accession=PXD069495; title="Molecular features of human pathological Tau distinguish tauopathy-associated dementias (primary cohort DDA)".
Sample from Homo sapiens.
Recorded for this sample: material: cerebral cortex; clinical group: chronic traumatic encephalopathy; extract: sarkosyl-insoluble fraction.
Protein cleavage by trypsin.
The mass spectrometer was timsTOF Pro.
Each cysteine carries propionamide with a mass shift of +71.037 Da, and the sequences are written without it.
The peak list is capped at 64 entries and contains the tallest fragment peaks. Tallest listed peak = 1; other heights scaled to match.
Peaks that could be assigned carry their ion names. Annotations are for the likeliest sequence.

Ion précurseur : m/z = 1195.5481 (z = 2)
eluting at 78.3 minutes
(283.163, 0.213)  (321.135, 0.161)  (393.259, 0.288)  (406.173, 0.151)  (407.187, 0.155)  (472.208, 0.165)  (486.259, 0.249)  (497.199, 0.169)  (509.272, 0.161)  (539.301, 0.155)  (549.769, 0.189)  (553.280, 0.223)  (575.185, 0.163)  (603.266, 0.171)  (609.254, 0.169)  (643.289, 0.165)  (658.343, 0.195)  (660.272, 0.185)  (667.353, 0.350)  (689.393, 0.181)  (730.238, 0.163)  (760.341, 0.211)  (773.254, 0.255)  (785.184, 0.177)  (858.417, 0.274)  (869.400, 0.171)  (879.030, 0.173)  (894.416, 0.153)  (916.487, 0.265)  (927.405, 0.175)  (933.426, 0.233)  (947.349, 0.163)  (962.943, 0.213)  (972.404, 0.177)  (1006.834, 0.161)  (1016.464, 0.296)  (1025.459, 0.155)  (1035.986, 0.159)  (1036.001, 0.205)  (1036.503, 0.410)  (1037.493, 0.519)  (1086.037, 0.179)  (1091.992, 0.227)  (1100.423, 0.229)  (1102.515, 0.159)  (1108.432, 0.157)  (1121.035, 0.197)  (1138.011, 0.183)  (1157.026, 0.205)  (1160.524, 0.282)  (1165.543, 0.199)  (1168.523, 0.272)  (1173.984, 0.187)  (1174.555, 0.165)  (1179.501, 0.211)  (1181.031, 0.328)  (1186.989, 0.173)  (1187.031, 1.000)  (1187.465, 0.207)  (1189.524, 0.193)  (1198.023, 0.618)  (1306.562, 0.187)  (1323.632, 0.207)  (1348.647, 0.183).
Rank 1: unidentified